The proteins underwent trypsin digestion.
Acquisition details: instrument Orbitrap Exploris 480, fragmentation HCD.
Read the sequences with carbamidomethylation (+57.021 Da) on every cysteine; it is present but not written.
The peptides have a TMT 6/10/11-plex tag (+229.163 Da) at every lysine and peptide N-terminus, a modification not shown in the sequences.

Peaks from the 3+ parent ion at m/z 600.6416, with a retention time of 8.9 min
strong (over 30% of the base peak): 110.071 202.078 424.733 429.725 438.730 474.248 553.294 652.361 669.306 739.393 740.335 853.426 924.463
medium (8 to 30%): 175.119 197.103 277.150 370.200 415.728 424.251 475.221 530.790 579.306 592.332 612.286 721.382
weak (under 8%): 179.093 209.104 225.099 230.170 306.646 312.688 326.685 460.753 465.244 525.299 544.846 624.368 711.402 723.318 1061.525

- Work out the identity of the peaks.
  175.119 → y1 +R
475.221 → y4 +GNE
612.286 → y5 +H
306.646 → y5^2
669.306 → y6 +G
853.426 → y8 +LA
924.463 → y9 +A
1061.525 → y10 +H
424.251 → b2 +GH
553.294 → b3 +E
277.150 → b3^2
652.361 → b4 +V
326.685 → b4^2
739.393 → b5 +S
370.200 → b5^2
438.730 → b6^2 +H
474.248 → b7^2 +A
530.790 → b8^2 +L
723.318 → y7-NH3
721.382 → b5-H2O
429.725 → b6-H2O^2
465.244 → b7-H2O^2
525.299 → a3
624.368 → a4
711.402 → a5
197.103 → internal SH-CO
209.104 → internal HA
225.099 → internal SH
110.071 → imm H
230.170 → tag ion

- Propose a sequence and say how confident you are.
  GHEVSHALAGHGNER (0.99)

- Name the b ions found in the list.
  b2, b3, b4, b5, b6, b7 and b8.

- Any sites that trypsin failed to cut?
  Zero.

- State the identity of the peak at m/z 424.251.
  That peak, m/z 424.251, is b2: the first 2 residues (GH), charge 1+.

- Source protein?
  M48 family peptidase (EU348_13420, A0A411DP76, Chryseobacterium indologenes), residues 135 to 149; the same sequence is also encoded elsewhere (other genes: 5).